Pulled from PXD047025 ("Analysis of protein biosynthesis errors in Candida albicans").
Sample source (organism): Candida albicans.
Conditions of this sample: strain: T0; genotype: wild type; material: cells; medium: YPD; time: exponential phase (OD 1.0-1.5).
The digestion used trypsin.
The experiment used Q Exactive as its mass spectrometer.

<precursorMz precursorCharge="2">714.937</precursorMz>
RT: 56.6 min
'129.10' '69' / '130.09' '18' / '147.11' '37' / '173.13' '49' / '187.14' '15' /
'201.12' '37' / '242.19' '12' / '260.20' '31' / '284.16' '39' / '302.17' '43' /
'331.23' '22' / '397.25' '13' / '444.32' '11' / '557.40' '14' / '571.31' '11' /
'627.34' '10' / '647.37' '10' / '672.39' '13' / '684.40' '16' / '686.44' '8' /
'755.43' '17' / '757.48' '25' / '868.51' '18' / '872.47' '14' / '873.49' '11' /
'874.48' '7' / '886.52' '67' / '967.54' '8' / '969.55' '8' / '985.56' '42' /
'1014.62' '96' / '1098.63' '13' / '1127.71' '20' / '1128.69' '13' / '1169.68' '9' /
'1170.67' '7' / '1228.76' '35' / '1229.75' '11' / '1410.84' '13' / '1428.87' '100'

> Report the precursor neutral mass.
Neutral mass = 2 × (m/z − 1.00728) = 1427.859 Da.

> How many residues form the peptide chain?
Number of residues: 13.

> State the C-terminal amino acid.
K, that is, lysine.

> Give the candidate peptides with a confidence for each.
SLTLKEAELLALK 0.99

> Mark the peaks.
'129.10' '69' [y1-H2O] / '130.09' '18' [y1-NH3] / '147.11' '37' [y1] / '173.13' '49' [a2] / '187.14' '15' [?] /
'201.12' '37' [b2] / '242.19' '12' [y2-H2O] / '260.20' '31' [y2] / '284.16' '39' [b3-H2O] / '302.17' '43' [b3] /
'331.23' '22' [y3] / '397.25' '13' [b4-H2O] / '444.32' '11' [y4] / '557.40' '14' [y5] / '571.31' '11' [?] /
'627.34' '10' [?] / '647.37' '10' [?] / '672.39' '13' [b6] / '684.40' '16' [?] / '686.44' '8' [y6] /
'755.43' '17' [?] / '757.48' '25' [y7] / '868.51' '18' [y8-H2O] / '872.47' '14' [b8] / '873.49' '11' [?] /
'874.48' '7' [?] / '886.52' '67' [y8] / '967.54' '8' [b9-H2O] / '969.55' '8' [?] / '985.56' '42' [b9] /
'1014.62' '96' [y9] / '1098.63' '13' [?] / '1127.71' '20' [y10] / '1128.69' '13' [?] / '1169.68' '9' [b11] /
'1170.67' '7' [?] / '1228.76' '35' [y11] / '1229.75' '11' [?] / '1410.84' '13' [?] / '1428.87' '100' [precursor]

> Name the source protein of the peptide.
Proteasome subunit alpha type (PUP2, Q59PZ1), residues 190 to 202.

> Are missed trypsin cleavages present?
The sequence shows 1: after K5.

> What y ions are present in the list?
y1, y2, y3, y4, y5, y6, y7, y8, y9, y10 and y11.

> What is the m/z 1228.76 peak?
m/z: 1228.76 | Ion: y11 | Description: the last 11 residues (TLKEAELLALK), charge 1+